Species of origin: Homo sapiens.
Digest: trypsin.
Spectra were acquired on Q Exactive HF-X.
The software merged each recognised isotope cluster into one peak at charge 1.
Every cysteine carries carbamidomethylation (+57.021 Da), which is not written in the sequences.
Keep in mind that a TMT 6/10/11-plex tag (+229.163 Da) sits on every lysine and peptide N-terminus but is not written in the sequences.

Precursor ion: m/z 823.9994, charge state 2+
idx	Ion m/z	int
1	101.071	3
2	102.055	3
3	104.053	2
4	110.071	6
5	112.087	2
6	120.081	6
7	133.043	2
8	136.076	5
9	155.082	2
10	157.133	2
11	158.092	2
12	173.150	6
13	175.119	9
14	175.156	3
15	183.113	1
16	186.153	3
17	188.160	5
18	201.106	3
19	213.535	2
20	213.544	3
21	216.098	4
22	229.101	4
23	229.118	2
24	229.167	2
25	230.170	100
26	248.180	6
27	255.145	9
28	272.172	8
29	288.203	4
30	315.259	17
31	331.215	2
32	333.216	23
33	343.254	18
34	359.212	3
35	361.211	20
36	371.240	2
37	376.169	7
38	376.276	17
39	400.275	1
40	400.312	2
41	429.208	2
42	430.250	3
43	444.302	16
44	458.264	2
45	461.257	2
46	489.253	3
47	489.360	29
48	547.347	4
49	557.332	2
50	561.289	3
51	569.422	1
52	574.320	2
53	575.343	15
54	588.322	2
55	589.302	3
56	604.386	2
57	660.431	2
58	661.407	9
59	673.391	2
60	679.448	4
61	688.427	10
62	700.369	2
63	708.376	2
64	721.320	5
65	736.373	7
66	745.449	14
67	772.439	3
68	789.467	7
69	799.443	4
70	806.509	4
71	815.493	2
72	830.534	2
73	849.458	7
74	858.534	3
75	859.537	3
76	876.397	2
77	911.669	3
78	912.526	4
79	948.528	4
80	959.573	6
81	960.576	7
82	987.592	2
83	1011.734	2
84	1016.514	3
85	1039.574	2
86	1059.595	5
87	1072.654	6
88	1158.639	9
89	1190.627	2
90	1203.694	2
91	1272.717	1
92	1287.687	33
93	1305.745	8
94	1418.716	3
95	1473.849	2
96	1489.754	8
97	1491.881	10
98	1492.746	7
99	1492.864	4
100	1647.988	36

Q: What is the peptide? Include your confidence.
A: ITMLGIQGDLK
P(correct): 99%

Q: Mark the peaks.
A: imm(Q) at 101.071; imm(M) at 104.053; cleaved tag at 230.170; a1 at 315.259; b1 at 343.254; y1 at 376.276; b2 at 444.302; y2 at 489.360; a3 at 547.347; b3-18 at 557.332; b3 at 575.343; y3 at 604.386; a4 at 660.431; y4 at 661.407; b4 at 688.427; b5 at 745.449; y5-17 at 772.439; y5 at 789.467; p-17(2+) at 815.493; a6 at 830.534; b6 at 858.534; b6 13C at 859.537; y7 at 959.573; y7 13C at 960.576; y8 at 1072.654; b9 at 1158.639; y9 at 1203.694

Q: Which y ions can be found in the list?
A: y1, y2, y3, y4, y5, y7, y8 and y9.

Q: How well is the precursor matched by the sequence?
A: The calculated m/z comes out at 823.9994, for an error of 0.0 ppm.

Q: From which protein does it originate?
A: Tissue alpha-L-fucosidase (FUCA1, P04066), residues 421 to 431.

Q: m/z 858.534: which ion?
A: The peak at m/z 858.534 is b6: the first 6 residues (ITMLGI), charge 1+.